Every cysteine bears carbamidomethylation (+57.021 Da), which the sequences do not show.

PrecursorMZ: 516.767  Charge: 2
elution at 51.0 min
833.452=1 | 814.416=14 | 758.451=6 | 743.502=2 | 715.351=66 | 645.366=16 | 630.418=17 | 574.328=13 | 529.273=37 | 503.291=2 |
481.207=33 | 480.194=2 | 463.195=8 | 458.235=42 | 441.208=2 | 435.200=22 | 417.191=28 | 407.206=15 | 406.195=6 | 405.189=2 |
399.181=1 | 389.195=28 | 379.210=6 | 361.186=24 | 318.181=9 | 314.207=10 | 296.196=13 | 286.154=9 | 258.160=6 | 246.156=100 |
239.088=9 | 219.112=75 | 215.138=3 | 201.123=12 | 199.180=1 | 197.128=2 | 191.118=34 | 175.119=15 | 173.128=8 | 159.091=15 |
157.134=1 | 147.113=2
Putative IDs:
1) FAVWAPN[+0.9840]AR | near certain
Mods: deamidation on N7; Formula: C49H69N13O12; Monoisotopic mass: 1031.5189 Da; Cleavages seen: 7 of 8; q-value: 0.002; Neutral mass: 1031.519 Da; Residues whose order the peaks leave open: F1-A2
Peak identities: 175.119 = y1+, 246.156 = y2+, 361.186 = y3+, 458.235 = y4+, 529.273 = y5+, 715.351 = y6+, 814.416 = y7+, 219.112 = b2+, 318.181 = b3+, 441.208 = y4-NH3+, 191.118 = a2+, 258.160 = int(VW-CO), 286.154 = int(VW), 159.091 = imm(W)

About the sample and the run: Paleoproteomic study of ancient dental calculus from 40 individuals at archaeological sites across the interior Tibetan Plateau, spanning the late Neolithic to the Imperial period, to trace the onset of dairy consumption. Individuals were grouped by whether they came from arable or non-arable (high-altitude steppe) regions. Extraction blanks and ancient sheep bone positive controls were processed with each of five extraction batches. Digestion protease: trypsin. The data come from Q Exactive.